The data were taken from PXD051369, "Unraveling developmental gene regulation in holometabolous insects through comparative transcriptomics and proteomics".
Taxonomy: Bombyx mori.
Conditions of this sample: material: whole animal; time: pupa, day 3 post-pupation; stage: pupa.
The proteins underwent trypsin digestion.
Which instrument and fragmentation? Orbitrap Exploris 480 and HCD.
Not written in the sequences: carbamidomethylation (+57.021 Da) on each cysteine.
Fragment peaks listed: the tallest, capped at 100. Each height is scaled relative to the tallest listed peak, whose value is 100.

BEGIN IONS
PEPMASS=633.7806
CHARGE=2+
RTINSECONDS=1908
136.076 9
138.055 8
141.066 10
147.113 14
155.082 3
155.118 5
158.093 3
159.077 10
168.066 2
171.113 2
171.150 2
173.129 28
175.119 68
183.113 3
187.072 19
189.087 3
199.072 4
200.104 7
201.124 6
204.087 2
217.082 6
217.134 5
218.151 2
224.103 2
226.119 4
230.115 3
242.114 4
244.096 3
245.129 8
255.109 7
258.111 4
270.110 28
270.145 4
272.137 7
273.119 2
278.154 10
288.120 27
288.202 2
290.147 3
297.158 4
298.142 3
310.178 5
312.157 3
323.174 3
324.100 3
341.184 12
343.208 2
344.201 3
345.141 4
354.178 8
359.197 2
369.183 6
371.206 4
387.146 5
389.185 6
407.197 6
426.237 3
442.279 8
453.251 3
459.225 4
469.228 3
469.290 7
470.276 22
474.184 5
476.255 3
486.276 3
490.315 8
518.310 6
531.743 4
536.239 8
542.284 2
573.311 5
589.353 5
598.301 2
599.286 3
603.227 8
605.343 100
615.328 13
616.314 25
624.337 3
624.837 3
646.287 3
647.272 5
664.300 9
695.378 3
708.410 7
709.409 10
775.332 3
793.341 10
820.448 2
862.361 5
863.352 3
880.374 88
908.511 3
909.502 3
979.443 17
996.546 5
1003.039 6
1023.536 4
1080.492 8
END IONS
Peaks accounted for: 147.113 [y1+ +K] | 278.154 [y2+ +M] | 407.197 [y3+ +E] | 536.239 [y4+ +E] | 664.300 [y5+ +Q] | 793.341 [y6+ +E] | 880.374 [y7+ +S] | 979.443 [y8+ +V] | 1080.492 [y9+ +T] | 187.072 [b2+ +AD] | 288.120 [b3+ +T] | 389.185 [y3-H2O+] | 646.287 [y5-H2O+] | 647.272 [y5-NH3+] | 775.332 [y6-H2O+] | 862.361 [y7-H2O+] | 863.352 [y7-NH3+] | 531.743 [y9-H2O++] | 270.110 [b3-H2O+] | 159.077 [a2+] | 345.141 [SEQ internal] | 474.184 [SEQE internal]
Best match: ADTVSEQEEMK (very strong)
PTMs: none
Precursor mass error: +1.7 ppm
Matched intensity: 34%
Bond coverage: 9 of 10
From protein: Phosphoglucomutase-2 (A0A8R2AMJ2)
Protein positions: 576-586
Protein's organism: Bombyx mori
Residues the ladder does not order: A1-D2